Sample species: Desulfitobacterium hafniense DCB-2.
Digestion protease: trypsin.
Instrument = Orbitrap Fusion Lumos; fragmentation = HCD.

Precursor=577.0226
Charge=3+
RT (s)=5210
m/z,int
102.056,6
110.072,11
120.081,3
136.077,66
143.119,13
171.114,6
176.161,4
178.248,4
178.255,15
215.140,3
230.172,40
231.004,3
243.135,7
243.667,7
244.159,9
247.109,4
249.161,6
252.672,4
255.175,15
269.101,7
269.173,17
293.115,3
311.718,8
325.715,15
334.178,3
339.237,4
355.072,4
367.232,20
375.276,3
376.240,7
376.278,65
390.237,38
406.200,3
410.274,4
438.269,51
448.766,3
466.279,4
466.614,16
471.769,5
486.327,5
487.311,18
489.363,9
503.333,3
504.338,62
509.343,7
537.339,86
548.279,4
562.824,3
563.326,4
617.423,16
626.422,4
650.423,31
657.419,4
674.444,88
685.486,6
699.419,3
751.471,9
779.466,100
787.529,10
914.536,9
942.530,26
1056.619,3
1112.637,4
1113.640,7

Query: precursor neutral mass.
1728.046 Da [(m/z − 1.00728) × 3].

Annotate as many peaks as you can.
immonium E: 102.056
immonium H: 110.072
immonium Y: 136.077
internal-AV-CO: 143.119
internal-AV: 171.114
internal-IE-CO: 215.140
whole tag: 230.172
internal-IE: 243.135
y2-NH3 2+: 244.159
y2 2+: 252.672
b3 2+: 269.173
internal-EY: 293.115
b4 2+: 325.715
internal-YIG: 334.178
a1: 339.237
b1: 367.232
y1: 376.278
b5 2+: 390.237
internal-IEY: 406.200
a2: 410.274
b2: 438.269
b6 2+: 471.769
y2-H2O: 486.327
y2-NH3: 487.311
y2: 504.338
a3: 509.343
b3: 537.339
y3: 617.423
b4: 650.423
y4-NH3: 657.419
y4: 674.444
a5: 751.471
b5: 779.466
y5: 787.529
a6: 914.536
b6: 942.530
b8: 1112.637

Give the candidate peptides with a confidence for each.
(tmt)-HAVIEYIGLQK(tmt) (0.99)